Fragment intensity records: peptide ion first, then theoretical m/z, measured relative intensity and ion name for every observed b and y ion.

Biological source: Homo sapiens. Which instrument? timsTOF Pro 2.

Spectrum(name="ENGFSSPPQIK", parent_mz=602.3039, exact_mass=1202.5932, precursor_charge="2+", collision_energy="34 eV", peak_list=[
    (244.09,63,"b2+"),
    (301.11,65,"b3+"),
    (485.31,65,"y4+"),
    (582.36,100,"y5+"),
    (622.25,79,"b6+"),
    (669.39,44,"y6+"),
    (756.43,74,"y7+"),
    (903.49,44,"y8+"),
    (960.51,38,"y9+")
])

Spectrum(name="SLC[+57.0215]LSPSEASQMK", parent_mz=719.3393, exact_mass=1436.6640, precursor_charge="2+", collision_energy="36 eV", peak_list=[
    (361.15,97,"b3+"),
    (493.24,62,"y4+"),
    (564.28,94,"y5+"),
    (877.41,42,"y8+"),
    (964.44,100,"y9+"),
    (1077.52,45,"y10+")
])

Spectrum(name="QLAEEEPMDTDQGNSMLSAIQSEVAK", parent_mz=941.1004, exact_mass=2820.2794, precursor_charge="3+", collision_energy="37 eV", peak_list=[
    (317.22,99,"y3+"),
    (523.30,29,"y10++"),
    (533.29,43,"y5+"),
    (571.27,47,"b5+"),
    (588.82,49,"y11++"),
    (632.33,63,"y12++"),
    (661.35,100,"y6+"),
    (689.36,51,"y13++"),
    (700.31,42,"b6+"),
    (774.44,41,"y7+"),
    (797.37,26,"b7+"),
    (845.47,33,"y8+"),
    (928.41,49,"b8+"),
    (932.50,17,"y9+"),
    (1043.44,42,"b9+"),
    (1045.59,44,"y10+"),
    (1061.49,60,"y20++"),
    (1176.63,46,"y11+"),
    (1259.51,22,"b11+"),
    (1263.66,38,"y12+"),
    (1387.57,22,"b12+")
])

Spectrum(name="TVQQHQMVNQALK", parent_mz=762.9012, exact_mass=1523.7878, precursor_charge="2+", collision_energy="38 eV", peak_list=[
    (329.18,84,"b3+"),
    (331.23,72,"y3+"),
    (459.29,79,"y4+"),
    (573.34,53,"y5+"),
    (594.30,61,"b5+"),
    (672.40,100,"y6+"),
    (722.36,40,"b6+"),
    (803.44,70,"y7+"),
    (853.40,46,"b7+"),
    (931.50,10,"y8+"),
    (952.47,37,"b8+"),
    (1066.51,75,"b9+"),
    (1068.56,29,"y9+"),
    (1194.57,16,"b10+"),
    (1196.62,43,"y10+"),
    (1265.61,38,"b11+"),
    (1324.68,45,"y11+")
])

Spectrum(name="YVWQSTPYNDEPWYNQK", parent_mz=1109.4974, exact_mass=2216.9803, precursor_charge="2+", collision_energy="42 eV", peak_list=[
    (389.21,51,"y3+"),
    (449.22,58,"b3+"),
    (577.28,68,"b4+"),
    (664.31,100,"b5+"),
    (765.36,65,"b6+"),
    (835.41,61,"y6+"),
    (862.41,55,"b7+"),
    (964.45,40,"y7+"),
    (1025.47,66,"b8+"),
    (1453.64,38,"y11+"),
    (1554.69,20,"y12+"),
    (1641.72,54,"y13+")
])

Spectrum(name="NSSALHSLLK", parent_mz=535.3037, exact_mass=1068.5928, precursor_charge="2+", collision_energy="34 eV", peak_list=[
    (373.28,88,"y3+"),
    (460.31,80,"y4+"),
    (473.24,50,"b5+"),
    (597.37,23,"y5+"),
    (610.29,39,"b6+"),
    (697.33,29,"b7+"),
    (710.46,45,"y6+"),
    (781.49,100,"y7+"),
    (810.41,32,"b8+"),
    (868.53,69,"y8+"),
    (923.49,36,"b9+"),
    (955.56,26,"y9+")
])